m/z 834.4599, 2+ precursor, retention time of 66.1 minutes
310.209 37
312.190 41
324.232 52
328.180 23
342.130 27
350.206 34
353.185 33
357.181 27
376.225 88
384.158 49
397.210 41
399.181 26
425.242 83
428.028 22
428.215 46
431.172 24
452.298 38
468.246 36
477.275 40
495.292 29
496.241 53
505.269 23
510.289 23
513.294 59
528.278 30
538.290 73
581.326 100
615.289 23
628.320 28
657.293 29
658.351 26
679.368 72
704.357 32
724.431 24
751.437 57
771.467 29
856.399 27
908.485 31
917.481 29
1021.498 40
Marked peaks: 350.206 (y3 +ALF), 704.357 (y6 +PEQ), 917.481 (y8 +GR), 581.326 (b6), 751.437 (b8 +GI)
Sequence: GLAPLEGIGRPEQALF 0.90
Modified residues: none | Precursor error: +0.6 ppm | Matched intensity: 16% | Backbone bonds with an ion: 4 of 15 | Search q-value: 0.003 | Species: Camelus dromedarius | Measured neutral mass: 1666.905 Da | Stretches of unproven order: G1-E6, G7-I8, G9-R10, P11-Q13, A14-F16

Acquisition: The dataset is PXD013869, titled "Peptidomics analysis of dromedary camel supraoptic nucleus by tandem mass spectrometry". Source species: Camelus dromedarius. Measurement was carried out with no protease digestion. Recorded on impact HD.